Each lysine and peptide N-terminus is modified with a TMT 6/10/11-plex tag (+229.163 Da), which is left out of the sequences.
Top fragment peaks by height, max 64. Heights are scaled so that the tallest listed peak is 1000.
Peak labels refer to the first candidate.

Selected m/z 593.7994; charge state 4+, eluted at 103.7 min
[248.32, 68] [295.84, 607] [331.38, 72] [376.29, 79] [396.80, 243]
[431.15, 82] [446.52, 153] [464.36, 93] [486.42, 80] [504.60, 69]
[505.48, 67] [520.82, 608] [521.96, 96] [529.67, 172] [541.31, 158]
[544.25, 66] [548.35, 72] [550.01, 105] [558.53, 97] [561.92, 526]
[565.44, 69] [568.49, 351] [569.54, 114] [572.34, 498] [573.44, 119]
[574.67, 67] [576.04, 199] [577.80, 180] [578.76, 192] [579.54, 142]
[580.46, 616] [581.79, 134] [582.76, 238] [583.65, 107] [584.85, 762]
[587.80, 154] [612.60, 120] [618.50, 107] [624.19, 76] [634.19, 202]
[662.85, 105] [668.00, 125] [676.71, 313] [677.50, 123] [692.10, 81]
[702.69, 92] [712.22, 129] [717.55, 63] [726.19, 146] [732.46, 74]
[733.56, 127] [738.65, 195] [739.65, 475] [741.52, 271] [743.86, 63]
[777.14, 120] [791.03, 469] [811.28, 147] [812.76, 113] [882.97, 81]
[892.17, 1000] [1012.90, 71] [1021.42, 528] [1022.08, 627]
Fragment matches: 331.38 y2 +RR; 295.84 y5(2+) +SGD; 396.80 y7(2+) +SD; 618.50 y11(2+); 741.52 y13(2+) +FV; 580.46 y15(3+) +TR; 634.19 b4; 676.71 b10(2+); 791.03 b12(2+) +VE; 892.17 b14(2+) +SD; 1021.42 b17(2+) +SGD; 732.46 y13-H2O(2+); 882.97 b14-H2O(2+); 446.52 b6(2+) or y3; 668.00 y12(2+) or b10-H2O(2+)
Assignment: GAFETRFVSQVESDSGDRR (99%)
Chemical formula: C97[13C]4H159N30[15N]O35 | Calculated monoisotopic mass: 2371.1719 Da | Precursor mass error: -1.5 ppm | Share of listed intensity explained: 36% | Backbone bonds with an ion: 7 of 18 | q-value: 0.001 | Organism: Mus musculus | Neutral mass: 2371.168 Da | Stretches of unproven order: G1-E4, T5-R6, F7-V8, S9-Q10, V11-E12, S13-D14, S15-D17

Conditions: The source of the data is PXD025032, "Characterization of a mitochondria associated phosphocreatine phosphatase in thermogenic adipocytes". The sample was obtained from Mus musculus. The digesting enzyme was trypsin. The fragmentation method was CID, and the measurements were made on Orbitrap Fusion Lumos. MS2 resolution: low (0.5 m/z tolerance).